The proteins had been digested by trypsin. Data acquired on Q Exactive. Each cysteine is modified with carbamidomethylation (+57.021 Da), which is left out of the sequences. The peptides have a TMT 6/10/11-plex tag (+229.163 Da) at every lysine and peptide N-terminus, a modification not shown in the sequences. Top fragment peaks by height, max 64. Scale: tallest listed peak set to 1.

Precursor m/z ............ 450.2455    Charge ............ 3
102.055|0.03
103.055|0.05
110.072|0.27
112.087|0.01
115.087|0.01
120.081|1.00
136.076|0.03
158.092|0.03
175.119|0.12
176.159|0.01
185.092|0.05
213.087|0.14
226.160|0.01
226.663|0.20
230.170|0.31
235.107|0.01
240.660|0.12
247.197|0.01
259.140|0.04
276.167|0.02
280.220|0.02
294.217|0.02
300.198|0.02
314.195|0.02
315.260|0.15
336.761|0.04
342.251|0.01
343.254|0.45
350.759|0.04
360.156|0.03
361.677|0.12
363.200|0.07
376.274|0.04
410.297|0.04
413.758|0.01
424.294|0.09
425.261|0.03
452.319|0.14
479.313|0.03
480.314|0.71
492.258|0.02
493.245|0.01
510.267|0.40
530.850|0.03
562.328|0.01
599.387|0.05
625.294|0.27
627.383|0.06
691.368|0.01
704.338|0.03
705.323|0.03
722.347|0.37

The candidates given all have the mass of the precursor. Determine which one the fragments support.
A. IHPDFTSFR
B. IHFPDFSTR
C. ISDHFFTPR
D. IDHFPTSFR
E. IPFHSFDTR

(B)
Match counts for b and y ions: 5 for A, 12 for B, 2 for C, 3 for D and 4 for E.

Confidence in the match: almost certain
Interpreted peaks: 110.07 -> imm H | 112.09 -> imm R-17 | 120.08 -> imm F | 158.09 -> y1-17 | 175.12 -> y1 | 185.09 -> int(PD-28) | 213.09 -> int(PD) | 230.17 -> cleaved tag | 235.11 -> int(FS) | 240.66 -> b2^2 | 259.14 -> y2-17 | 276.17 -> y2 | 314.20 -> b3^2 | 315.26 -> a1 | 343.25 -> b1 | 360.16 -> int(FPD) | 361.68 -> y6^2 | 363.20 -> y3 | 452.32 -> a2 | 480.31 -> b2 | 492.26 -> y4-18 | 493.25 -> y4-17 | 510.27 -> y4 | 599.39 -> a3 | 625.29 -> y5 | 627.38 -> b3 | 704.34 -> y6-18 | 705.32 -> y6-17 | 722.35 -> y6